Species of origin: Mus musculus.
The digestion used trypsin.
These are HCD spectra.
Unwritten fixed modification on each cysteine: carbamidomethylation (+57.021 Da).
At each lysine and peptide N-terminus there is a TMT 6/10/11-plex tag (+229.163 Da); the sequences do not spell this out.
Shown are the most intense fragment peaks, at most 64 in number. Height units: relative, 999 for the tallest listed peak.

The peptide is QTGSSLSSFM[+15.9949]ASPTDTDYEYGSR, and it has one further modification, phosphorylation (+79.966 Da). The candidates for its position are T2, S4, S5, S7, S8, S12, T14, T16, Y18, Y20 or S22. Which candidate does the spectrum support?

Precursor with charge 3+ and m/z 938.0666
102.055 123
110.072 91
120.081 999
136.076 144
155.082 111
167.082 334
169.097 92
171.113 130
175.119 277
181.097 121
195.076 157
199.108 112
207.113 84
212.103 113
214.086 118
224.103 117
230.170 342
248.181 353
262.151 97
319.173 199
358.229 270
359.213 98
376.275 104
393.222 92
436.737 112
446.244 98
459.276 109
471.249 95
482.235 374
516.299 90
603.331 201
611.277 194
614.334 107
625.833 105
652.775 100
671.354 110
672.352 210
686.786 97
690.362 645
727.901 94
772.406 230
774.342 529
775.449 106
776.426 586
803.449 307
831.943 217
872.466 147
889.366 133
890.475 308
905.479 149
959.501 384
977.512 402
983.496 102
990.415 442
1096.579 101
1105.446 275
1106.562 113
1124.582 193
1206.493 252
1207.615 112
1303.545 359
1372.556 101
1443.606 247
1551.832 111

S12, not T14, is consistent with y10 at 1206.493 and y11 at 1303.545. A fit to b8 at 977.512 and b9 at 1124.582 is obtained with S12 and not with S8. When tested against y8 at 990.415, y10 at 1206.493 and y11 at 1303.545, the placement at S12 holds and the placement at T16 does not. S12 is the site: QTGSSLSSFM[+15.9949]AS[+79.9663]PTDTDYEYGSR.

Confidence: 0.99
Labelled peaks:
102.055 imm. E
120.081 imm. F
136.076 imm. Y
171.113 internal-PT-28
175.119 y1
181.097 internal-PT-18
199.108 internal-PT
230.170 intact tag
262.151 y2
319.173 y3
358.229 b1
459.276 b2
482.235 y4
516.299 b3
603.331 b4
611.277 y5
672.352 b5-18
686.786 y12-98^2
690.362 b5
774.342 y6
775.449 a6
803.449 b6
872.466 b7-18
889.366 y7
890.475 b7
959.501 b8-18
977.512 b8
990.415 y8
1096.579 a9
1105.446 y9
1106.562 b9-18
1124.582 b9
1206.493 y10
1207.615 b10-64
1303.545 y11
1372.556 y12-98
1443.606 y13-98